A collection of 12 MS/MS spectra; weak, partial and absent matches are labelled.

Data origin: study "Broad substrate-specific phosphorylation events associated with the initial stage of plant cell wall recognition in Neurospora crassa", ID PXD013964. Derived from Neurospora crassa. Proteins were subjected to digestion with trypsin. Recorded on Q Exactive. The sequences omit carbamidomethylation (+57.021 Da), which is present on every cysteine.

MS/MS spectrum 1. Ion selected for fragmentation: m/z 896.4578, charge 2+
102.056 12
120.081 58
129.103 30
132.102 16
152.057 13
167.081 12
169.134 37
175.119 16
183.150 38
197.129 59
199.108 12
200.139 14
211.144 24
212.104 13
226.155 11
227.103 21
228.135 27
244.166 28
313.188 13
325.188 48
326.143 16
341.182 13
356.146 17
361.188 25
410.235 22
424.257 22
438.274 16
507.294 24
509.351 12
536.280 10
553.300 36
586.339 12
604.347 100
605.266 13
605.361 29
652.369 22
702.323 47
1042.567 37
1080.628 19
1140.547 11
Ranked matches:
- VPINLDPNNLPPPS(ph)PK (0.99)
Precursor mass error: +2.4 ppm | Matched intensity: 68%
Explained peaks:
102.056 12 ?
120.081 58 ?
129.103 30 y1-H2O
132.102 16 ?
152.057 13 ?
167.081 12 ?
169.134 37 a2
175.119 16 ?
183.150 38 int. PI-CO
197.129 59 b2
199.108 12 ?
200.139 14 int. IN-CO
211.144 24 int. PI
212.104 13 int. PN
226.155 11 y2-H2O
227.103 21 ?
228.135 27 int. IN
244.166 28 y2
313.188 13 y3-H3PO4
325.188 48 int. PIN
326.143 16 ?
341.182 13 ?
356.146 17 ?
361.188 25 ?
410.235 22 ?
424.257 22 b4
438.274 16 int. PINL
507.294 24 y5-H3PO4
509.351 12 ?
536.280 10 int. PNNLP
553.300 36 int. PINLD
586.339 12 ?
604.347 100 y6-H3PO4
605.266 13 y5
605.361 29 ?
652.369 22 b6
702.323 47 y6
1042.567 37 y10-H3PO4
1080.628 19 ?
1140.547 11 y10

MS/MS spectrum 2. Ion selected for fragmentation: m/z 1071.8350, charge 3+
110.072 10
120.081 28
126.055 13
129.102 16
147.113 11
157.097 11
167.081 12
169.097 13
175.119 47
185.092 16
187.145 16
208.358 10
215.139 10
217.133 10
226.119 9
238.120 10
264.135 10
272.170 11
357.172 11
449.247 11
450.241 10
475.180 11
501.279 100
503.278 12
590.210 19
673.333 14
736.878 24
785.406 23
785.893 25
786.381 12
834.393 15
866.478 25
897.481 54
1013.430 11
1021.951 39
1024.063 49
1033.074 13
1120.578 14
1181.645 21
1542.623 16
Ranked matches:
- TLSSPFDDDIPSIASPPPGTPGS(ph)PPTVNVDR (0.50)
- TLSSPFDDDIPSIASPPPGT(ph)PGSPPTVNVDR (0.10)
Explained peaks under the best match:
110.072 10 ?
120.081 28 immonium F
126.055 13 ?
129.102 16 ?
147.113 11 ?
157.097 11 ?
167.081 12 ?
169.097 13 ?
175.119 47 y1
185.092 16 ?
187.145 16 a2
208.358 10 ?
215.139 10 b2
217.133 10 ?
226.119 9 ?
238.120 10 ?
264.135 10 ?
272.170 11 ?
357.172 11 ?
449.247 11 y8(2+)
450.241 10 ?
475.180 11 int. PFDD
501.279 100 ?
503.278 12 ?
590.210 19 int. PFDDD
673.333 14 ?
736.878 24 y15-H3PO4(2+)
785.406 23 y16-H3PO4(2+)
785.893 25 ?
786.381 12 ?
834.393 15 y16(2+)
866.478 25 ?
897.481 54 y8
1013.430 11 ?
1021.951 39 ?
1024.063 49 ?
1033.074 13 ?
1120.578 14 y11-H3PO4
1181.645 21 ?
1542.623 16 ?

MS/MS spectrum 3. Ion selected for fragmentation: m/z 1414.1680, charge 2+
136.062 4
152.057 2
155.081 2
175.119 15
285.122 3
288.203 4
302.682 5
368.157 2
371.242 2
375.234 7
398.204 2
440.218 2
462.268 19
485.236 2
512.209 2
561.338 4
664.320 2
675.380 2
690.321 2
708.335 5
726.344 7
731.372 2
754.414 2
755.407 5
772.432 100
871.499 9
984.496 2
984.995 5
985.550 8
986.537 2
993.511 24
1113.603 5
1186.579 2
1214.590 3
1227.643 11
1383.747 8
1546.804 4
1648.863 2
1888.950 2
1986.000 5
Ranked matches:
- ISGTGSGTT(ph)PPGSTYGVNQNVPNVSSLR (0.40)
- ISGTGS(ph)GTTPPGSTYGVNQNVPNVSSLR (0.20)
- IS(ph)GTGSGTTPPGSTYGVNQNVPNVSSLR (0.15)
- ISGTGSGT(ph)TPPGSTYGVNQNVPNVSSLR (0.15)
Explained peaks under the best match:
136.062 4 ?
152.057 2 ?
155.081 2 int. PG
175.119 15 y1
285.122 3 ?
288.203 4 y2
302.682 5 ?
368.157 2 ?
371.242 2 ?
375.234 7 y3
398.204 2 b5-H2O
440.218 2 int. PPGST
462.268 19 y4
485.236 2 b6-H2O
512.209 2 ?
561.338 4 y5
664.320 2 ?
675.380 2 y6
690.321 2 ?
708.335 5 ?
726.344 7 ?
731.372 2 ?
754.414 2 y7-H2O
755.407 5 y7-NH3
772.432 100 y7
871.499 9 y8
984.496 2 y19-H2O(2+)
984.995 5 y19-NH3(2+)
985.550 8 y9
986.537 2 ?
993.511 24 y19(2+)
1113.603 5 y10
1186.579 2 ?
1214.590 3 ?
1227.643 11 y11
1383.747 8 y13
1546.804 4 y14
1648.863 2 ?
1888.950 2 y18
1986.000 5 y19

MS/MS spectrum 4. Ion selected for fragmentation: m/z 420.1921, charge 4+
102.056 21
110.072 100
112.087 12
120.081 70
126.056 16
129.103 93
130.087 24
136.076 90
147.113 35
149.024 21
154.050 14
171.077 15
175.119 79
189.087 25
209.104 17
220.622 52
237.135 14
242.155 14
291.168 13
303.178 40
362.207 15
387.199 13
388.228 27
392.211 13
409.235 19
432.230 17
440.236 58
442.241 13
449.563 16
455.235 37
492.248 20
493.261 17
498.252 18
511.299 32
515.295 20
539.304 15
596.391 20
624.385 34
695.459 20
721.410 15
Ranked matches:
- S(ph)ESTNRAEASRPHR (0.60)
- SES(ph)TNRAEASRPHR (0.25)
- SEST(ph)NRAEASRPHR (0.05)
Explained peaks under the best match:
102.056 21 immonium E
110.072 100 immonium H
112.087 12 immonium R-NH3
120.081 70 ?
126.056 16 ?
129.103 93 ?
130.087 24 ?
136.076 90 ?
147.113 35 ?
149.024 21 ?
154.050 14 ?
171.077 15 ?
175.119 79 y1
189.087 25 ?
209.104 17 ?
220.622 52 ?
237.135 14 ?
242.155 14 ?
291.168 13 ?
303.178 40 ?
362.207 15 y6(2+)
387.199 13 ?
388.228 27 ?
392.211 13 y3-NH3
409.235 19 y3
432.230 17 y11(3+)
440.236 58 ?
442.241 13 ?
449.563 16 ?
455.235 37 ?
492.248 20 ?
493.261 17 ?
498.252 18 ?
511.299 32 ?
515.295 20 ?
539.304 15 ?
596.391 20 ?
624.385 34 ?
695.459 20 ?
721.410 15 ?

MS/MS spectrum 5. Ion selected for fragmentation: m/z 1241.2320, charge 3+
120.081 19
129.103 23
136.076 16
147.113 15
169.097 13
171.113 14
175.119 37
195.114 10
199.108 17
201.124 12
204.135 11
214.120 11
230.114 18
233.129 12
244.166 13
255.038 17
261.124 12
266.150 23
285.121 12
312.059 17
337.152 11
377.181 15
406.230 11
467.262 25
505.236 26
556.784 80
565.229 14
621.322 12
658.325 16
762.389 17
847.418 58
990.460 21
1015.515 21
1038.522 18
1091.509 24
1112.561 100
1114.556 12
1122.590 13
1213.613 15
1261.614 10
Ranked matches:
- ALPTSS(ph)PTATTTTSSADFSSSLSTETPPAPESQTTGK (0.15)
- ALPTSSPTATTTTSSADFSSSLS(ph)TETPPAPESQTTGK (0.10)
- ALPTSSPTATTTTSSADFSSS(ph)LSTETPPAPESQTTGK (0.05)
Explained peaks under the best match:
120.081 19 immonium F
129.103 23 y1-H2O
136.076 16 ?
147.113 15 y1
169.097 13 int. PA
171.113 14 int. PT-CO
175.119 37 ?
195.114 10 int. PP
199.108 17 int. PT
201.124 12 int. SL
204.135 11 y2
214.120 11 ?
230.114 18 int. QT
233.129 12 ?
244.166 13 ?
255.038 17 int. SS(ph)
261.124 12 ?
266.150 23 int. PPA
285.121 12 ?
312.059 17 ?
337.152 11 ?
377.181 15 ?
406.230 11 y4
467.262 25 ?
505.236 26 ?
556.784 80 y11(2+)
565.229 14 ?
621.322 12 y6
658.325 16 ?
762.389 17 ?
847.418 58 y8
990.460 21 ?
1015.515 21 y10
1038.522 18 ?
1091.509 24 ?
1112.561 100 y11
1114.556 12 ?
1122.590 13 ?
1213.613 15 y12
1261.614 10 ?

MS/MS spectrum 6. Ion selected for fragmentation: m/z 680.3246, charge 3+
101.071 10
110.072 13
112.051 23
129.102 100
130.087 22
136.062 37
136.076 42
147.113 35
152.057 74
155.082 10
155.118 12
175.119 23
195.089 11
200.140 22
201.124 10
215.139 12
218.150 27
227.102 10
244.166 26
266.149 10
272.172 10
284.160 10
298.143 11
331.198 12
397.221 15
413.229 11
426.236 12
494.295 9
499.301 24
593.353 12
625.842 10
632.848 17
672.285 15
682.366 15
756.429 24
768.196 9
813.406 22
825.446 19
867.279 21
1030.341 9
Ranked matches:
- KAQS(ph)PVPEAKS(ph)PTVQSPK (0.90)
Precursor mass error: -0.9 ppm | Matched intensity: 40%
Explained peaks:
101.071 10 immonium Q
110.072 13 ?
112.051 23 ?
129.102 100 y1-H2O
130.087 22 y1-NH3
136.062 37 ?
136.076 42 ?
147.113 35 y1
152.057 74 ?
155.082 10 ?
155.118 12 ?
175.119 23 ?
195.089 11 ?
200.140 22 b2
201.124 10 ?
215.139 12 ?
218.150 27 ?
227.102 10 ?
244.166 26 y2
266.149 10 ?
272.172 10 ?
284.160 10 ?
298.143 11 int. PEA
331.198 12 y3
397.221 15 b4-H3PO4
413.229 11 y8-H3PO4(2+)
426.236 12 int. PEAK
494.295 9 ?
499.301 24 ?
593.353 12 ?
625.842 10 y12-H3PO4(2+)
632.848 17 ?
672.285 15 ?
682.366 15 ?
756.429 24 y7
768.196 9 ?
813.406 22 ?
825.446 19 y8-H3PO4
867.279 21 ?
1030.341 9 ?

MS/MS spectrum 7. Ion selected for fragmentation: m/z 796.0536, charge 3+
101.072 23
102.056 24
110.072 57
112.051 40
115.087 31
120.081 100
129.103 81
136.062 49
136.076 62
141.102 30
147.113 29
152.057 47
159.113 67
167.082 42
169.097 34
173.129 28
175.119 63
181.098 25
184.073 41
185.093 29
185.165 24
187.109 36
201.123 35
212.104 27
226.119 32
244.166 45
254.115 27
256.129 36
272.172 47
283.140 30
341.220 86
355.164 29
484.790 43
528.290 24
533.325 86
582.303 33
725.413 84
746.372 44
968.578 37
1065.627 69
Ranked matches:
- SVS(ph)PSSLDGLSLPPPRPPT(ph)PPK (0.45)
- SVSPSSLDGLS(ph)LPPPRPPT(ph)PPK (0.25)
- SVSPSS(ph)LDGLSLPPPRPPT(ph)PPK (0.10)
- S(ph)VSPSSLDGLSLPPPRPPT(ph)PPK (0.05)
Explained peaks under the best match:
101.072 23 ?
102.056 24 ?
110.072 57 ?
112.051 40 ?
115.087 31 ?
120.081 100 ?
129.103 81 y1-H2O
136.062 49 ?
136.076 62 ?
141.102 30 ?
147.113 29 y1
152.057 47 ?
159.113 67 a2
167.082 42 ?
169.097 34 b2-H2O
173.129 28 ?
175.119 63 ?
181.098 25 ?
184.073 41 ?
185.093 29 ?
185.165 24 ?
187.109 36 b2
201.123 35 ?
212.104 27 ?
226.119 32 ?
244.166 45 y2
254.115 27 ?
256.129 36 b3-H3PO4
272.172 47 ?
283.140 30 ?
341.220 86 y3
355.164 29 ?
484.790 43 y9-H3PO4(2+)
528.290 24 ?
533.325 86 ?
582.303 33 y10(2+)
725.413 84 ?
746.372 44 ?
968.578 37 y9-H3PO4
1065.627 69 y10-H3PO4

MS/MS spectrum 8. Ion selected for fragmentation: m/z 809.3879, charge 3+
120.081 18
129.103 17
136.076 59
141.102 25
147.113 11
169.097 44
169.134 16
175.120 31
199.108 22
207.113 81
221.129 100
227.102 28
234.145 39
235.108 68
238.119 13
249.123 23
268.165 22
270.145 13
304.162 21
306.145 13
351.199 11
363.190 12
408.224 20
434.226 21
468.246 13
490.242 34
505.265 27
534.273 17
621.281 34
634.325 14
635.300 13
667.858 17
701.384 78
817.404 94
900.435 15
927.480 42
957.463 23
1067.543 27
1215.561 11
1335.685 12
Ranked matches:
- TFGGASSLATTPAVGT(ph)PEPVAAESK (0.85)
Precursor mass error: +0.2 ppm | Matched intensity: 44%
Explained peaks:
120.081 18 immonium F
129.103 17 y1-H2O
136.076 59 ?
141.102 25 ?
147.113 11 y1
169.097 44 ?
169.134 16 ?
175.120 31 ?
199.108 22 ?
207.113 81 ?
221.129 100 a2
227.102 28 ?
234.145 39 y2
235.108 68 ?
238.119 13 ?
249.123 23 b2
268.165 22 int. PAV
270.145 13 int. TPA
304.162 21 ?
306.145 13 b3
351.199 11 y7(2+)
363.190 12 y3
408.224 20 ?
434.226 21 y4
468.246 13 int. PVAAE
490.242 34 ?
505.265 27 y5
534.273 17 y11-H3PO4(2+)
621.281 34 ?
634.325 14 ?
635.300 13 ?
667.858 17 y14-H3PO4(2+)
701.384 78 y7
817.404 94 ?
900.435 15 ?
927.480 42 y9
957.463 23 ?
1067.543 27 y11-H3PO4
1215.561 11 ?
1335.685 12 ?

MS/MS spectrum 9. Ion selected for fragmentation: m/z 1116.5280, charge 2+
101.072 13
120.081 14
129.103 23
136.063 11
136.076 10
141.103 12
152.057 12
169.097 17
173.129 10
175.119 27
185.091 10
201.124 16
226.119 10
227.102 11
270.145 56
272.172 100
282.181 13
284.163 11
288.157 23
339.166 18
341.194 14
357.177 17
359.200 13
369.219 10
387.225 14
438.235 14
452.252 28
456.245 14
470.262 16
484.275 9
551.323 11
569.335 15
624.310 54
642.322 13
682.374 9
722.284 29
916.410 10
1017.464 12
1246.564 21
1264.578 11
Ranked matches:
- SSIVSITTVTQTYEPADS(ph)PR (0.90)
Precursor mass error: +2.5 ppm | Matched intensity: 65%
Explained peaks:
101.072 13 immonium Q
120.081 14 ?
129.103 23 ?
136.063 11 ?
136.076 10 immonium Y
141.103 12 int. PA-CO
152.057 12 ?
169.097 17 int. PA
173.129 10 int. SI-CO
175.119 27 y1
185.091 10 ?
201.124 16 int. SI
226.119 10 ?
227.102 11 int. EP
270.145 56 b3-H2O
272.172 100 y2
282.181 13 ?
284.163 11 ?
288.157 23 b3
339.166 18 ?
341.194 14 y3-H3PO4
357.177 17 ?
359.200 13 ?
369.219 10 b4-H2O
387.225 14 b4
438.235 14 ?
452.252 28 ?
456.245 14 b5-H2O
470.262 16 ?
484.275 9 ?
551.323 11 ?
569.335 15 b6-H2O
624.310 54 y6-H3PO4
642.322 13 ?
682.374 9 ?
722.284 29 y6
916.410 10 y8-H3PO4
1017.464 12 y9-H3PO4
1246.564 21 y11-H3PO4
1264.578 11 ?

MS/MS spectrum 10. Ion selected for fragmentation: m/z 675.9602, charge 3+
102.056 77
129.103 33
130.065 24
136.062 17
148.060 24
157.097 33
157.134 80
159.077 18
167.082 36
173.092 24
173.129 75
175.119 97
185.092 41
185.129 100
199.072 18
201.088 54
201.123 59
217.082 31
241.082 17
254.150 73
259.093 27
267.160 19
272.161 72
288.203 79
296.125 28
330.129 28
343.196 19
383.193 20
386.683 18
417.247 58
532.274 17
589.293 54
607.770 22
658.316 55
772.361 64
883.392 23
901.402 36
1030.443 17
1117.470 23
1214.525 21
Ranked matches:
- LASLAEEPSEENS(ph)GDELR (0.99)
Precursor mass error: +0.6 ppm | Matched intensity: 88%
Explained peaks:
102.056 77 immonium E
129.103 33 ?
130.065 24 ?
136.062 17 ?
148.060 24 ?
157.097 33 int. PS-CO
157.134 80 a2
159.077 18 int. AS
167.082 36 int. PS-H2O
173.092 24 int. AE-CO
173.129 75 int. SL-CO
175.119 97 y1
185.092 41 int. PS
185.129 100 b2
199.072 18 int. SE-H2O
201.088 54 int. AE
201.123 59 int. SL
217.082 31 int. SE
241.082 17 int. EE-H2O
254.150 73 b3-H2O
259.093 27 int. EE
267.160 19 ?
272.161 72 b3
288.203 79 y2
296.125 28 ?
330.129 28 int. AEE
343.196 19 int. ASLA
383.193 20 ?
386.683 18 y7-H3PO4(2+)
417.247 58 y3
532.274 17 y4
589.293 54 y5
607.770 22 y11-H3PO4(2+)
658.316 55 y6-H3PO4
772.361 64 y7-H3PO4
883.392 23 ?
901.402 36 y8-H3PO4
1030.443 17 y9-H3PO4
1117.470 23 y10-H3PO4
1214.525 21 y11-H3PO4

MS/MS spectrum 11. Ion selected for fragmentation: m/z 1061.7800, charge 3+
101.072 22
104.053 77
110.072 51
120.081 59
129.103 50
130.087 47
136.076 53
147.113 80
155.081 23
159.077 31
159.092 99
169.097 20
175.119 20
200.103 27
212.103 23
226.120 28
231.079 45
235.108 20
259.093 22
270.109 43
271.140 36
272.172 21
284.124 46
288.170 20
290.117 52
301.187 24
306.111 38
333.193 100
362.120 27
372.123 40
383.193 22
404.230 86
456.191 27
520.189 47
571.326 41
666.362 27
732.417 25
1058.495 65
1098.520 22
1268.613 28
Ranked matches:
- TGM(ox)MT(ph)PGDFASLQESHEGLSTEDYVAWK (0.40)
- TGMM(ox)T(ph)PGDFASLQESHEGLSTEDYVAWK (0.25)
- TGMM(ox)TPGDFASLQES(ph)HEGLSTEDYVAWK (0.15)
- TGMM(ox)TPGDFAS(ph)LQESHEGLSTEDYVAWK (0.10)
Explained peaks under the best match:
101.072 22 immonium Q
104.053 77 immonium M
110.072 51 immonium H
120.081 59 immonium F
129.103 50 y1-H2O
130.087 47 y1-NH3
136.076 53 immonium Y
147.113 80 y1
155.081 23 int. PG
159.077 31 b2
159.092 99 immonium W
169.097 20 ?
175.119 20 ?
200.103 27 ?
212.103 23 ?
226.120 28 ?
231.079 45 ?
235.108 20 ?
259.093 22 ?
270.109 43 int. PGD
271.140 36 ?
272.172 21 ?
284.124 46 ?
288.170 20 ?
290.117 52 ?
301.187 24 ?
306.111 38 b3
333.193 100 y2
362.120 27 ?
372.123 40 ?
383.193 22 ?
404.230 86 y3
456.191 27 ?
520.189 47 b5-H3PO4
571.326 41 ?
666.362 27 y5
732.417 25 ?
1058.495 65 ?
1098.520 22 y9
1268.613 28 y11

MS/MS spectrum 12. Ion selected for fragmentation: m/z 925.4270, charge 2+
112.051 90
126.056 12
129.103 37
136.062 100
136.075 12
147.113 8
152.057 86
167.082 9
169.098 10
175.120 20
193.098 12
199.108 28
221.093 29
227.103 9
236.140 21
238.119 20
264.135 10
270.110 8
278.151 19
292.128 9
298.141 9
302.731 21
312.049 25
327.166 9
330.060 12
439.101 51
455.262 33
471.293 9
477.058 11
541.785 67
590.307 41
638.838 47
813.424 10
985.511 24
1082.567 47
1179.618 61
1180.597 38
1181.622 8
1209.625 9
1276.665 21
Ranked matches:
- GYATT(ph)PPPPASSSPAVNR (0.50)
- GYAT(ph)TPPPPASSSPAVNR (0.40)
Explained peaks under the best match:
112.051 90 ?
126.056 12 ?
129.103 37 ?
136.062 100 ?
136.075 12 immonium Y
147.113 8 ?
152.057 86 ?
167.082 9 ?
169.098 10 ?
175.120 20 y1
193.098 12 a2
199.108 28 ?
221.093 29 b2
227.103 9 ?
236.140 21 ?
238.119 20 ?
264.135 10 a3
270.110 8 ?
278.151 19 ?
292.128 9 b3
298.141 9 ?
302.731 21 ?
312.049 25 ?
327.166 9 ?
330.060 12 ?
439.101 51 ?
455.262 33 ?
471.293 9 ?
477.058 11 ?
541.785 67 y11(2+)
590.307 41 y12(2+)
638.838 47 y13(2+)
813.424 10 ?
985.511 24 y10
1082.567 47 y11
1179.618 61 y12
1180.597 38 ?
1181.622 8 ?
1209.625 9 ?
1276.665 21 y13